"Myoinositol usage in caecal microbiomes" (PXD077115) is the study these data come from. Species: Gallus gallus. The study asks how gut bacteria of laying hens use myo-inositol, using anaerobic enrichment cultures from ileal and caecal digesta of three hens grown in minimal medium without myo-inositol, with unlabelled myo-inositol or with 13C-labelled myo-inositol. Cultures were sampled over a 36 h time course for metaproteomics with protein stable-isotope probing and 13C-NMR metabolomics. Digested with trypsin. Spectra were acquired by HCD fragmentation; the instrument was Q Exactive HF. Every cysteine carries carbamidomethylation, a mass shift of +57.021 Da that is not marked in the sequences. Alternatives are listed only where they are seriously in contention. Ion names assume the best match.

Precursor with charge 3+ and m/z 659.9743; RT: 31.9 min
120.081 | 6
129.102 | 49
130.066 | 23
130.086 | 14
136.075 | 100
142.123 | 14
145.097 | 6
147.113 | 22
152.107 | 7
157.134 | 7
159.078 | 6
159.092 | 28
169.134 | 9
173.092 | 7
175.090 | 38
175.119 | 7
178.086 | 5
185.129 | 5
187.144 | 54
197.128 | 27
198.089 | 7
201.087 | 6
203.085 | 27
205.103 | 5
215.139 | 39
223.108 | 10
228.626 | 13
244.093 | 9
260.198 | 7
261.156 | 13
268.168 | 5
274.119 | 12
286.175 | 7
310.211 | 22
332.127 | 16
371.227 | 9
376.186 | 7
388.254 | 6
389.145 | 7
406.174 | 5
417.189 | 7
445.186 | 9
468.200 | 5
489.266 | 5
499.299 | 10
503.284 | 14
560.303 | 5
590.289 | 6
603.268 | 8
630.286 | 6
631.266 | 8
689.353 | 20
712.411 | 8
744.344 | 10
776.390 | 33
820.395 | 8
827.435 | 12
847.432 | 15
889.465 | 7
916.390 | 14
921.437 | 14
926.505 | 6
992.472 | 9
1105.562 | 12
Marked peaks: {"y1 +K": 147.113, "y2 +L": 260.198, "y3 +Q": 388.254, "y4 +D": 503.284, "y5 +W": 689.353, "y6 +S": 776.390, "y7 +A": 847.432, "b4": 445.186, "b5 +W": 631.266, "b6 +L": 744.344, "b8 +GD": 916.390, "y1-H2O": 129.102, "y1-NH3": 130.086, "y3-NH3": 371.227, "a2": 223.108, "a4": 417.189, "a5": 603.268, "int(SWD)": 389.145, "int(SGHW)": 468.200, "immonium Y": 136.075, "immonium W": 159.092}
Rank 1: YSGHWLGDNTASWDQLK
Conf.: confident
Modified residues: none
Mass error: -0.3 ppm
Backbone bonds with an ion: 11 of 16
From protein: Maltase-glucoamylase (MGAM, A0A8V0XE23)
Protein's organism: Gallus gallus
Measured neutral mass: 1976.901 Da
Order taken from the database: Y1-H4, G7-D8, N9-T10
Likely co-fragmented peptide: LTLATMEAIDGGK, charge 2, m/z 660.35; its peaks: b2 215.139, y3 261.156, y4 376.186, y5 489.266, y6 560.303, y9 921.437, y10 992.472, y11 1105.562